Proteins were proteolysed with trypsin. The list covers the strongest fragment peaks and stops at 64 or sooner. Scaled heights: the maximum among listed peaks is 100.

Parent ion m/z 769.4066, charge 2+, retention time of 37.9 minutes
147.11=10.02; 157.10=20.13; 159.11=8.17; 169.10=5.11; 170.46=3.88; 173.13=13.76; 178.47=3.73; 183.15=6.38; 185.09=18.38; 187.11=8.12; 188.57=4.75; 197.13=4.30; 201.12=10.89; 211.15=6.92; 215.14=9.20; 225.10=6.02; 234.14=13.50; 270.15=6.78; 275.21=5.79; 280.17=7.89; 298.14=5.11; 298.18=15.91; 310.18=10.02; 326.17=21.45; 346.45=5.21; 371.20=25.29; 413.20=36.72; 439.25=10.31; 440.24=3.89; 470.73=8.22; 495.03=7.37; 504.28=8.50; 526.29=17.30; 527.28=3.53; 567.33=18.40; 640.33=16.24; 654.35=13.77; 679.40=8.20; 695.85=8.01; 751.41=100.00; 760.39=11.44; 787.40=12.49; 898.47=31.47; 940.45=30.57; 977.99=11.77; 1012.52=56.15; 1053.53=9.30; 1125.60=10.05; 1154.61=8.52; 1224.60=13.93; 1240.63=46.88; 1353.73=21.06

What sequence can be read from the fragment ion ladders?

The precursor's neutral mass is 1536.799 Da, given m/z 769.4066 and charge 2+.

y series, read from the C-terminus, starting from water plus a proton (19.018):
y1 147.11: +128.09 = K
y2 234.14: +87.03 = S
y3 371.20: +137.06 = H
y5 567.33: +196.13 = possibly P + V
y6 654.35: +87.02 = S
y7 751.41: +97.06 = P
y8 898.47: +147.06 = F
y9 1012.52: +114.05 = N
y10 1125.60: +113.08 = L/I
y11 1240.63: +115.03 = D
y12 1353.73: +113.10 = L/I
Mass difference, last y ion to MH+: 184.08 = possibly P + S

b ions: N-terminus first, starting mass one proton (1.007):
b2 185.09: +184.08 = possibly P + S
b3 298.18: +113.09 = L/I
b4 413.20: +115.02 = D
b5 526.29: +113.09 = L/I
b6 640.33: +114.04 = N
b7 787.40: +147.07 = F

That gives {184.08}LDLNFPS{196.13}HSK; these steps do not settle the rest. Read L as L or I.

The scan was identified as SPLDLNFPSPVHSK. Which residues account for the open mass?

184.08 Da is SP, whose residues add up to 184.085.
196.13 Da is PV, whose residues add up to 196.121.
Whole peptide: calculated 1536.794 Da, measured 1536.799.

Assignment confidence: 99%
Interpreted peaks: 751.41: y7, 1012.52: y9, 1240.63: y11, 413.20: b4, 898.47: y8, 371.20: y3, 326.17: internal PLD, 1353.73: y12, 157.10: a2, 567.33: y5, 185.09: b2, 526.29: b5, 640.33: b6, 298.18: b3, 654.35: y6, 234.14: y2, 787.40: b7, 760.39: p-H2O^2, 439.25: internal PLDL, 1125.60: y10, 147.11: y1, 280.17: b3-H2O, 211.15: internal PL, 183.15: internal PL-CO, 225.10: internal HS, 197.13: internal PV